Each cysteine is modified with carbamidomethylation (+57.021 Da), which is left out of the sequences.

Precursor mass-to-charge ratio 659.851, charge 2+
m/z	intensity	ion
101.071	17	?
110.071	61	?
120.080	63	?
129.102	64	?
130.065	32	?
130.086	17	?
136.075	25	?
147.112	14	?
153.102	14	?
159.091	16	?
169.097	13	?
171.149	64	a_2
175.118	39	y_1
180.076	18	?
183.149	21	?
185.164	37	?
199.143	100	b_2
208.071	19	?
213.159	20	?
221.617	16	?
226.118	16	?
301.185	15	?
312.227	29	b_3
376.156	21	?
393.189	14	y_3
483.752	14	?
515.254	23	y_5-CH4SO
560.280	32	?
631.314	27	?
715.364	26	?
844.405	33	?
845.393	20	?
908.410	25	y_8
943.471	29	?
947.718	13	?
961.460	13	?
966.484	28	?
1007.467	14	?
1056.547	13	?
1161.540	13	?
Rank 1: VVIVESLADAM[+15.9949]R
Posterior probability: 90%
Other candidates: n/a
Matched intensity: 27%
Protein match: Chromosome partition protein Smc (smc, A0A0K2G869)
Residues: 638-649
Measured neutral mass: 1317.687 Da
Order not fixed by the main ion series: E5-D9, A10-M11

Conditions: The sample was taken from Nitrospira moscoviensis. Recorded for this sample: run type: fraction series; strain: M-1; genome: NZ_CP011801.1; material: cells; medium: NOB mineral salts medium with nitrite; setting: membrane bioreactor, steady state; extract: soluble protein fraction, high pH reversed-phase fractionated; fraction: high pH fraction 6. Enzyme: trypsin. The mass spectrometer used for acquisition was Q Exactive.